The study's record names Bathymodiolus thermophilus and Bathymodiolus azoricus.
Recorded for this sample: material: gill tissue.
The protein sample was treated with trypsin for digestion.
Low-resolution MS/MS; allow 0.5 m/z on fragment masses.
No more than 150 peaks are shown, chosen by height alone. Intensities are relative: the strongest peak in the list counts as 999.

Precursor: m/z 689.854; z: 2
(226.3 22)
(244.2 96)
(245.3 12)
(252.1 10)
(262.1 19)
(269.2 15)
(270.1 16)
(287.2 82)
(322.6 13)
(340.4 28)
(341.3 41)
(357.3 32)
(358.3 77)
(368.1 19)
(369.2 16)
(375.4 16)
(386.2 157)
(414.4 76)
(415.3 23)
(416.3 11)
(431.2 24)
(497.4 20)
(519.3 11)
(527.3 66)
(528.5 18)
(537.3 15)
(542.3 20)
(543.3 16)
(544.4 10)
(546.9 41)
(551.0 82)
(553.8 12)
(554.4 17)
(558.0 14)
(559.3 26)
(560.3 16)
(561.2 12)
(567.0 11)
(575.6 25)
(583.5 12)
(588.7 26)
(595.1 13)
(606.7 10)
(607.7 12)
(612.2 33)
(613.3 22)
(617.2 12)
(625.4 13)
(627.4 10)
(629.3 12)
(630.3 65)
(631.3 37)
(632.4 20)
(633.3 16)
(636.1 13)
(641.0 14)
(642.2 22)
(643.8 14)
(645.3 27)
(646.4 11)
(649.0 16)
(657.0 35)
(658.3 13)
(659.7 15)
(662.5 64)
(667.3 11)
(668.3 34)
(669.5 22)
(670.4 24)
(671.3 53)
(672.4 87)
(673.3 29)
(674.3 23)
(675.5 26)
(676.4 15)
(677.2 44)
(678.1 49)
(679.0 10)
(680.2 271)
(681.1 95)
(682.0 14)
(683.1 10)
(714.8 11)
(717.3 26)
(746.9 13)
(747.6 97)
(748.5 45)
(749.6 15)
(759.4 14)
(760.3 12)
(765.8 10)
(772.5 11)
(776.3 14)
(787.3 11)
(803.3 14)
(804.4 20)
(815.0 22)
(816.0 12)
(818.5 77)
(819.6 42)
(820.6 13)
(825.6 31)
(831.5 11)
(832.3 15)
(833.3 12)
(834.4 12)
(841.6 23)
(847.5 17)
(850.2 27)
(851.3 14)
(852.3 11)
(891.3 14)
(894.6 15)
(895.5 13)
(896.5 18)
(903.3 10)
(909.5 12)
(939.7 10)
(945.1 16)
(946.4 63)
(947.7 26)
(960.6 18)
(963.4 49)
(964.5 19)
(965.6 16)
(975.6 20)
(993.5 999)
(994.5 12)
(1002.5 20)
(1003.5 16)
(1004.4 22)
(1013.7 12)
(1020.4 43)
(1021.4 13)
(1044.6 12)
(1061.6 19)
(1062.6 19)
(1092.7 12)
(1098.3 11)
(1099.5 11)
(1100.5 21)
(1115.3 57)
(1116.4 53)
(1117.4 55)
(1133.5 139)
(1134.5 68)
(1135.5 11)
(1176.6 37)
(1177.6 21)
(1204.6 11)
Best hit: GNDVPAYSSLISR
Confidence in the match: 0.99
Elemental formula: C59H95N17O21
Monoisotopic mass: 1377.6888 Da
Matched intensity: 31%
Precursor neutral mass: 1377.693 Da
Order taken from the database: G1-D3, P5-A6, S8-L10, S12-R13
Identified fragments: 244.2 (y(2)-H2O) | 287.2 (b(3)) | 357.3 (y(3)-H2O) | 386.2 (b(4)) | 645.3 (y(6)-NH3) | 646.4 (y(6)-NH3 M+1) | 662.5 (y(6)) | 717.3 (b(7)) | 825.6 (y(7)) | 975.6 (y(9)-H2O) | 993.5 (y(9)) | 994.5 (y(9) M+1) | 1004.4 (b(10)) | 1100.5 (b(11)-NH3) | 1117.4 (b(11))